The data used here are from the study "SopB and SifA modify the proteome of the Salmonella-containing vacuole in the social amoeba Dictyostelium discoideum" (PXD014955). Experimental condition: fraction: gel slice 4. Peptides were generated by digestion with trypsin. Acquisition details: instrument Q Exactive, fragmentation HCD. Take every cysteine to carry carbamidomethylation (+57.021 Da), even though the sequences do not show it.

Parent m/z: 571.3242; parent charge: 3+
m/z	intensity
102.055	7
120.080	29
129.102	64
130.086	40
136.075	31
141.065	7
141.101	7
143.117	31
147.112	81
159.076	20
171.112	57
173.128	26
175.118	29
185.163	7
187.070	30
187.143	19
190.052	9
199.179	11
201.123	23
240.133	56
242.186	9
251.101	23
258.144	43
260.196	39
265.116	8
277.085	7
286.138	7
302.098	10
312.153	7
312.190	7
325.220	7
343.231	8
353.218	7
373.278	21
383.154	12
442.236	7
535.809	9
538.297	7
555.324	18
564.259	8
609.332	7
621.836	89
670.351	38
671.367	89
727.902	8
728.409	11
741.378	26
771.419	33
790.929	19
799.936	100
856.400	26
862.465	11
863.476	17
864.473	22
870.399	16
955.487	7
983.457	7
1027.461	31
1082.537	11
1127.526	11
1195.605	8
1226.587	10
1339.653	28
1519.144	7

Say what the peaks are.
* 147.112 = y1
* 260.196 = y2
* 373.278 = y3
* 187.143 = y3^2+
* 535.809 = y9^2+
* 621.836 = y11^2+
* 671.367 = y12^2+
* 727.902 = y13^2+
* 771.419 = y14^2+
* 799.936 = y15^2+
* 171.112 = b2
* 258.144 = b3
* 670.351 = b13^2+
* 129.102 = y1-18
* 130.086 = y1-17
* 242.186 = y2-18
* 790.929 = y15-18^2+
* 240.133 = b3-18
* 353.218 = b4-18
* 143.117 = a2
* 173.128 = int(SL-28)
* 201.123 = int(SL)
* 102.055 = immonium E
* 728.409 = y13^2+ isotope

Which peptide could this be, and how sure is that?
IGSLVGDRPSEEVLIK
Match probability: 0.99